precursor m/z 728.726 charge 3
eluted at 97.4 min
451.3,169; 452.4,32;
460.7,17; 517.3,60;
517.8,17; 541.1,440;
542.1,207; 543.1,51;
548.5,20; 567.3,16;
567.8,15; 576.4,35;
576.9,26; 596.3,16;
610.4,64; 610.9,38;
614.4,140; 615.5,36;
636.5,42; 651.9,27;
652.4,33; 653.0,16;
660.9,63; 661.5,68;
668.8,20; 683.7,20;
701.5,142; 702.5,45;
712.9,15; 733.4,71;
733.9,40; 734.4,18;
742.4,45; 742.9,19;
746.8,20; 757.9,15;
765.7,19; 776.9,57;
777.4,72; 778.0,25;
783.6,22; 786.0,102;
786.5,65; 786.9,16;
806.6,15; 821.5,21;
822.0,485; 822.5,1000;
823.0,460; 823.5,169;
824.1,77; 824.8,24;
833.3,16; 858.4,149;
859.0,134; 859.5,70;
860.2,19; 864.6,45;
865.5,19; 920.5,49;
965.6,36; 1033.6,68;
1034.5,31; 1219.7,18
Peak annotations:
- y_1, 451.3
- y_2, 614.4
- y_3, 701.5
- y_4, 864.6
- y_5, 965.6
- y_6²⁺, 576.4
- b_5, 920.5
- b_6, 1033.6
- b_7, 1219.7
- b_7²⁺, 610.4
- b_8²⁺, 660.9
- b_9²⁺, 742.4
- b_10²⁺, 786.0
- b_8-H2O²⁺, 651.9
- b_9-H2O²⁺, 733.4
- b_10-H2O²⁺, 776.9
- b_11-H2O²⁺, 858.4
- y_1 M+1, 452.4
- y_2 M+1, 615.5
- y_3 M+1, 702.5
- y_4 M+1, 865.5
- b_6 M+1, 1034.5
Potential peptides:
1. [TMTpro]-VLC[Carbamidomethyl]NEIWTYSYK[TMTpro], probability 90%
Chemical formula: C89[13C]14H156N18[15N]4O27S; Cleavages seen: 7 of 11; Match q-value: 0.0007; Protein match: Folate receptor alpha (FOLR1, F7BP60); Order not fixed by the main ion series: V1-E5

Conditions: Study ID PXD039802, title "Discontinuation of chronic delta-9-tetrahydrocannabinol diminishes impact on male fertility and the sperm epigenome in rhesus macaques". organism=Macaca mulatta. The sample: run type: fraction series; material: seminal fluid; mixed conditions: pre-THC, moderate THC, heavy THC and post-discontinuation samples plus pooled reference. Proteins were digested with trypsin. The instrument in this experiment was Orbitrap Fusion. Fragment masses are of low resolution, good to about 0.5 m/z.